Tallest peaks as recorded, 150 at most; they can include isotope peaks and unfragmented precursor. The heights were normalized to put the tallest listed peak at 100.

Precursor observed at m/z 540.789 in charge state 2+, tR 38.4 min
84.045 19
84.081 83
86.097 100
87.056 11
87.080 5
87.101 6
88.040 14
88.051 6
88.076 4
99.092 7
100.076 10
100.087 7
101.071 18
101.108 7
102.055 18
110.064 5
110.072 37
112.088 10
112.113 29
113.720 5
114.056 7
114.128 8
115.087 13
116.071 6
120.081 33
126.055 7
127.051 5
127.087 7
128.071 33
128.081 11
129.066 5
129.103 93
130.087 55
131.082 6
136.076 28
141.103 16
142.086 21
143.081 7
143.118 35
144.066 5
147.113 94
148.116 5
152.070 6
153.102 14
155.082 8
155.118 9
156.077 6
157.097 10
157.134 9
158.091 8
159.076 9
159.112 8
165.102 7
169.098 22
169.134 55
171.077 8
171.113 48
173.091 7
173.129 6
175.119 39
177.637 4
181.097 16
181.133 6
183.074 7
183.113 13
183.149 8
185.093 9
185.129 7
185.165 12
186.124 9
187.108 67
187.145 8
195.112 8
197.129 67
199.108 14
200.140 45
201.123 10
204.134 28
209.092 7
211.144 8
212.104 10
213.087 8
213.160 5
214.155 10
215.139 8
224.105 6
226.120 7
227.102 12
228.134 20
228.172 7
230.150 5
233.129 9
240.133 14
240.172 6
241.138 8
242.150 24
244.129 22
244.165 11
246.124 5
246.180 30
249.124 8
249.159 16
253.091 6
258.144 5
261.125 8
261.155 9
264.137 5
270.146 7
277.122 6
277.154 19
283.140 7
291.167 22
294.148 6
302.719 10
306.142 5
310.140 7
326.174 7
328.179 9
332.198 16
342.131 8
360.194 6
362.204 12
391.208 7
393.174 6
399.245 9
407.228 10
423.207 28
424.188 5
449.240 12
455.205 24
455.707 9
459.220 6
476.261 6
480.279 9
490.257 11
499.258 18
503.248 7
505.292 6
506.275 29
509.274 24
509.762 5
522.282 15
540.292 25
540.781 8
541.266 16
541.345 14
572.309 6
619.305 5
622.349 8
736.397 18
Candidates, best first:
  TGK(cm)NIFASGK | 75%
  something unlisted | 25%
Fragment annotation: immonium K-NH3 (84.081), immonium L/I (86.097), immonium N (87.056), immonium L/I M+1 (87.101), immonium K (101.108), immonium F (120.081), y1-H2O (129.103), y1-NH3 (130.087), a2 (131.082), y1 (147.113), y1 M+1 (148.116), b2 (159.076), y2-H2O (186.124), y2-NH3 (187.108), y2 (204.134), y3 (291.167), internal-FAS (306.142), internal-IFA (332.198), b6++ (360.194), y4 (362.204), b4 (459.220), y9++ (490.257), y5 (509.274), b5 (572.309), y6 (622.349), y7 (736.397)

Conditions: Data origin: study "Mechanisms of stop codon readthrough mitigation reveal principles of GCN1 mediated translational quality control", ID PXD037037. The study's record names Caenorhabditis elegans and Homo sapiens. The digestion used trypsin. Which instrument and fragmentation? Q Exactive HF and HCD.